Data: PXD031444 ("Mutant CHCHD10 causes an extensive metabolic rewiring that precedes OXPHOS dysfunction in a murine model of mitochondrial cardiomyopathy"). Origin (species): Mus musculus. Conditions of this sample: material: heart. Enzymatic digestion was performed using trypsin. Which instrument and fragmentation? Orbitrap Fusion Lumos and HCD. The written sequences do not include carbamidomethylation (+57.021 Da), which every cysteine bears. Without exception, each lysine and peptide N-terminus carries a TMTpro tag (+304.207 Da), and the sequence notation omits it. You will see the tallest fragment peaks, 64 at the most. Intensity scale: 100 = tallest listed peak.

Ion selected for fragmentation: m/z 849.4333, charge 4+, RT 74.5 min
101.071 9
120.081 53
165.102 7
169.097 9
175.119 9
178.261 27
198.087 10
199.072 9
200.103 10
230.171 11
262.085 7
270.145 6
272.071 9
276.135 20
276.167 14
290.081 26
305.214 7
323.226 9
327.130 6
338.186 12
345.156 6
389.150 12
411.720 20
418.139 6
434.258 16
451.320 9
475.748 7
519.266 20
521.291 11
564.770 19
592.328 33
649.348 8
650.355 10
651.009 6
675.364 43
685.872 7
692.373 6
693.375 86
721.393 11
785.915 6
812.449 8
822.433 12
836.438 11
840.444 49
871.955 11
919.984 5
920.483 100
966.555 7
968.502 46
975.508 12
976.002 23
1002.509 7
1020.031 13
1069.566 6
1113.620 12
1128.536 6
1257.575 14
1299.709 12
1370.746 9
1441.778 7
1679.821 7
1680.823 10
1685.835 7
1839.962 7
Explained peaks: imm Q 101.071; imm F 120.081; int(PA) 169.097; y1 175.119; int(AQ) 200.103; int(CE-CO) 262.085; int(PAT) 270.145; int(CE-H2O) 272.071; int(FQ) 276.135; y2 276.167; int(CE) 290.081; cleaved tag 305.214; int(CEV) 389.150; int(QCE) 418.139; b1 434.258; b2 521.291; b3 592.328; y7 2+ 650.355; b4-H2O 675.364; y8 2+ 685.872; b4 693.375; y9 2+ 721.393; y10 2+ 785.915; a5 812.449; b5-H2O 822.433; y11 2+ 836.438; b5 840.444; y12 2+ 871.955; y13 2+ 920.483; y5 966.555; b6 968.502; y14-H2O 2+ 975.508; y14-NH3 2+ 976.002; y15 2+ 1020.031; y16 2+ 1069.566; y6 1113.620; b7 1128.536; b8 1257.575; y7 1299.709; y8 1370.746; y9 1441.778; y13 1839.962
Candidate sequences:
#1 ESATFQCEVAQPATEAAWFKEETR [0.99]
Modifications: only the fixed ones; Mass error: +7.2 ppm; Intensity explained: 78%; Bonds covered: 20 of 23; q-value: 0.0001; Source protein: Obscurin (Obscn, A2AAJ9); Protein's organism: Mus musculus; Neutral mass: 3393.704 Da